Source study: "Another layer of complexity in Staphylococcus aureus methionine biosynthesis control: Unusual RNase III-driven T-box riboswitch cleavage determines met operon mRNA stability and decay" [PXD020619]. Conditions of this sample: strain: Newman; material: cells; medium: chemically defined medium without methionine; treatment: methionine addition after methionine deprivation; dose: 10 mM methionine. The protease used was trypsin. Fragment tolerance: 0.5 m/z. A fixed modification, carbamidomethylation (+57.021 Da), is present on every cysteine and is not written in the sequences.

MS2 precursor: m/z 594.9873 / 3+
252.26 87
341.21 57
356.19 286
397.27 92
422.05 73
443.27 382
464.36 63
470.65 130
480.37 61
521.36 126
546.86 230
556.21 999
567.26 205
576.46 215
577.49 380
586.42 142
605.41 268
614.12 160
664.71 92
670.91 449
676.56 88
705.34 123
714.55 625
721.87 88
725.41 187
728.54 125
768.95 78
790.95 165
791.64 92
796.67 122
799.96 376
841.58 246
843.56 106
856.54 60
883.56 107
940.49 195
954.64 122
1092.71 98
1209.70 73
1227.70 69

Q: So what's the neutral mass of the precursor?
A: 1781.940 Da, the result of (m/z minus 1.00728) times 3.

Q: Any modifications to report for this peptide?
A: Yes. On the peptide: a heavy SILAC label on R17.

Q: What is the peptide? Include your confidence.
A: AIADEDLLVTSVLSGNR[Label:13C(6)15N(4)]
Confidence: 0.99
Other candidates: none

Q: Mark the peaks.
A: y3+ at 356.19, y4+ at 443.27, b9++ at 470.65, b10++ at 521.36, y5+ at 556.21, b12-H2O++ at 605.41, b13++ at 670.91, b14-H2O++ at 705.34, b14++ at 714.55, y7-NH3+ at 725.41, b7+ at 728.54, b16-H2O++ or y15-H2O++ at 790.95, y15++ or b16++ at 799.96, b8+ at 841.58, y8+ at 843.56, y16++ at 856.54, b9+ at 940.49, b12-H2O+ at 1209.70, b12+ at 1227.70

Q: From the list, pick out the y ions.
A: y3, y4, y5, y8 and y16.

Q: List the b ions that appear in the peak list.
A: b7, b8, b9, b10, b12, b13 and b14.

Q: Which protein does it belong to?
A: Aconitate hydratase A (acnA, P63433), residues 526 to 542.